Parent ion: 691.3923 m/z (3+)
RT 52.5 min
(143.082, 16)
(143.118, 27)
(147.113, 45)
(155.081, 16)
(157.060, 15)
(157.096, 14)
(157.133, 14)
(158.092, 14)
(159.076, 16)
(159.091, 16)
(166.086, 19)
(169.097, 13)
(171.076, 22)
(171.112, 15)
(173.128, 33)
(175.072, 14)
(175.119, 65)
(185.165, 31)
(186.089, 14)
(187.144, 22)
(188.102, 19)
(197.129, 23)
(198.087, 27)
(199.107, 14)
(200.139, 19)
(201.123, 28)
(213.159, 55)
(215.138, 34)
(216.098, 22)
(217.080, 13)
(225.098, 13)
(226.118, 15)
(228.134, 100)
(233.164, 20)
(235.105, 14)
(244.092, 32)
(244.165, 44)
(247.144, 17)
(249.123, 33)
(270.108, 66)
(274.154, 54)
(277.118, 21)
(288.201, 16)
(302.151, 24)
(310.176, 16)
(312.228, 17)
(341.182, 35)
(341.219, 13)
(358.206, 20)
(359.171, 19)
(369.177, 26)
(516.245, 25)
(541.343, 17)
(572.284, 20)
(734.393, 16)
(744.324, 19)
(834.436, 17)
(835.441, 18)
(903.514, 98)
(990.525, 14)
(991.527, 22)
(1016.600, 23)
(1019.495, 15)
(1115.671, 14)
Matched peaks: {"175.119": "y1 +R", "541.343": "y5", "903.514": "y9", "1016.600": "y10 +I", "1115.671": "y11 +V", "228.134": "b2 +AK[+27.9949]", "341.219": "b3 +L", "171.112": "b3 2+", "158.092": "y1-NH3", "200.139": "a2", "226.118": "internal PAG", "270.108": "internal PGD", "369.177": "internal PGDV", "516.245": "internal PGDVF"}
Top hit: AK[+27.9949]LTPGDVFVIPAGHPVAVR
Confidence in the match: very low, 35%
Also possible: something unlisted [medium, 65%]

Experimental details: Digestion enzyme: trypsin. These are HCD spectra.